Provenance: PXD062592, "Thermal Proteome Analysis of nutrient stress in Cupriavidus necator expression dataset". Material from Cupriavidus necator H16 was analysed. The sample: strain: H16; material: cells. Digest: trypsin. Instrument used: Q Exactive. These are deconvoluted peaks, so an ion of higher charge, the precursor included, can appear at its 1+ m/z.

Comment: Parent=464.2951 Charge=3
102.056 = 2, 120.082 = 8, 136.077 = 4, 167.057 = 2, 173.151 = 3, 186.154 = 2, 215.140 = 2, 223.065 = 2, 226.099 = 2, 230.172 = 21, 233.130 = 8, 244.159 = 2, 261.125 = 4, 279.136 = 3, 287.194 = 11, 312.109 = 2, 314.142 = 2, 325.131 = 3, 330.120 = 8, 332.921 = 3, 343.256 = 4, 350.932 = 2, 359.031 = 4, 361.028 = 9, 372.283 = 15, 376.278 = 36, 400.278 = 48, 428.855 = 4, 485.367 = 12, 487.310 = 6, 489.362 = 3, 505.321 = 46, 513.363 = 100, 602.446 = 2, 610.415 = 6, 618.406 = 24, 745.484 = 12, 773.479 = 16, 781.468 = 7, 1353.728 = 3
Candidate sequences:
1. (+229.16)-GLLPYLEK(+229.16), 99%
Mods: a TMT 6/10/11-plex tag on the N-terminus and a TMT 6/10/11-plex tag on K8
Elemental formula: C61[13C]8H113N11[15N]2O16
Intensity explained: 84%
Backbone bonds with an ion: 7 of 7
Source protein: Aconitate hydratase (acnA, Q0K8F1)
Position in protein: 485-492
Precursor neutral mass: 1389.863 Da
Specificity: one end was not made by the enzyme
Fragment annotation:
102.056 = 2 imm(E), 120.082 = 8 unassigned, 136.077 = 4 imm(Y), 167.057 = 2 unassigned, 173.151 = 3 unassigned, 186.154 = 2 unassigned, 215.140 = 2 unassigned, 223.065 = 2 unassigned, 226.099 = 2 unassigned, 230.172 = 21 cleaved tag, 233.130 = 8 internal PY-CO, 244.159 = 2 y2-H2O++, 261.125 = 4 internal PY, 279.136 = 3 unassigned, 287.194 = 11 b1, 312.109 = 2 unassigned, 314.142 = 2 unassigned, 325.131 = 3 unassigned, 330.120 = 8 unassigned, 332.921 = 3 unassigned, 343.256 = 4 unassigned, 350.932 = 2 unassigned, 359.031 = 4 unassigned, 361.028 = 9 unassigned, 372.283 = 15 a2, 376.278 = 36 y1, 400.278 = 48 b2, 428.855 = 4 unassigned, 485.367 = 12 a3, 487.310 = 6 y2-H2O, 489.362 = 3 unassigned, 505.321 = 46 y2, 513.363 = 100 b3, 602.446 = 2 unassigned, 610.415 = 6 b4, 618.406 = 24 y3, 745.484 = 12 a5, 773.479 = 16 b5, 781.468 = 7 y4, 1353.728 = 3 unassigned